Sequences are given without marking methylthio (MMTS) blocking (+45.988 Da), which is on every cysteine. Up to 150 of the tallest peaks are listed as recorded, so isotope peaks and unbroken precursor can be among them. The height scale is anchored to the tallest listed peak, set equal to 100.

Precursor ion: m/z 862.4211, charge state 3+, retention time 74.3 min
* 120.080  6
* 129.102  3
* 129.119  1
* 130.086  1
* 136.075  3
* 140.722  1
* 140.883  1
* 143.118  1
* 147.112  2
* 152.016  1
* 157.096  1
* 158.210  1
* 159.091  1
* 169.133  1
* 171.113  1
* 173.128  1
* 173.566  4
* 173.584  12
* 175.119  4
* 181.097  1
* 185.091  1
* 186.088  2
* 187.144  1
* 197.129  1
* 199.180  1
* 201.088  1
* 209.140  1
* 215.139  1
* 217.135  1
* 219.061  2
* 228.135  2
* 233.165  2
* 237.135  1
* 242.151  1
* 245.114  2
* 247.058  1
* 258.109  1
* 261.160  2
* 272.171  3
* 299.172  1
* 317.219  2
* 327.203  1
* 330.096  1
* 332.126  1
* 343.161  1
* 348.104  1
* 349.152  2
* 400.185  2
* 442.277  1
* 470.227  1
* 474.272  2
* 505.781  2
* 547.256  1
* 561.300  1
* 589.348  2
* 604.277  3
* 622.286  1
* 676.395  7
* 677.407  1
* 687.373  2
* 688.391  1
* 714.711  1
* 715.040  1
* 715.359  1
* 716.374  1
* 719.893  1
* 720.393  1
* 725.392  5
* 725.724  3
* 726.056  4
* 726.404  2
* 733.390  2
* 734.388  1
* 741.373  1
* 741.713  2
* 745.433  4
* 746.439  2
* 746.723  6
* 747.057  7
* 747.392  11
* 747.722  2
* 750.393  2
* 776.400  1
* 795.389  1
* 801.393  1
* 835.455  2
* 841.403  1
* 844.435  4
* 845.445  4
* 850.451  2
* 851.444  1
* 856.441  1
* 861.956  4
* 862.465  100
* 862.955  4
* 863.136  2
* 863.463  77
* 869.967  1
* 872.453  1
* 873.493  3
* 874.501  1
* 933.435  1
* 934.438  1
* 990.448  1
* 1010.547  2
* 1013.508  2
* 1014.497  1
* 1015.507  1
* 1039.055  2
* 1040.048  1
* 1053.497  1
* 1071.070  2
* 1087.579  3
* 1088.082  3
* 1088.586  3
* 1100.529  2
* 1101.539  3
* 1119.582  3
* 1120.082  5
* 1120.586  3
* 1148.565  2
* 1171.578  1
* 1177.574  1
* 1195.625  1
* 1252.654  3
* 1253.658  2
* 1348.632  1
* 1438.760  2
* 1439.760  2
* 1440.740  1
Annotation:
| m/z | ion |
|---|---|
| 175.12 | y1 +R |
| 272.17 | y2 +P |
| 442.28 | y4 +GL |
| 589.35 | y5 +F |
| 745.43 | y7 +GV |
| 873.49 | y8 +Q |
| 1010.55 | y9 +H |
| 505.78 | y9^2 |
| 1195.63 | y11 +GQ |
| 1252.65 | y12 +G |
| 1438.76 | y14 +SV |
| 719.89 | y14^2 |
| 1071.07 | y20^2 |
| 1119.58 | y21^2 +P |
| 746.72 | y21^3 |
| 247.06 | b2 +CP |
| 348.10 | b3 +T |
| 561.30 | y10-17^2 |
| 1013.51 | y19-18^2 |
| 1039.06 | y20-64^2 |
| 1087.58 | y21-64^2 |
| 330.10 | b3-18 |
| 990.45 | b19-17^2 |
| 219.06 | a2 |
| 120.08 | imm F |
| 720.39 | y14^2 iso1 |
| 746.44 | y7 iso1 |
| 747.06 | y21^3 iso1 |
| 747.39 | y21^3 iso2 |
| 747.72 | y21^3 iso3 |
| 874.50 | y8 iso1 |
| 1088.08 | y21-64^2 iso1 |
| 1088.59 | y21-64^2 iso2 |
| 1120.08 | y21^2 iso1 |
| 1120.59 | y21^2 iso2 |
| 1253.66 | y12 iso1 |
| 1439.76 | y14 iso1 |
Shortlist: {"CPTPPMM[+15.9949]TLISVGGQHQGVFGLPR": "50%", "CPTPPM[+15.9949]MTLISVGGQHQGVFGLPR": "45%"}
Same sequence; the site is what is uncertain.
From protein: Palmitoyl-protein thioesterase 1 (Ppt1, O88531)
Species: Mus musculus
Neutral mass: 2584.241 Da

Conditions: This sample is of Mus musculus origin. The protease here was trypsin. Run on Orbitrap Fusion ETD, fragmented with HCD.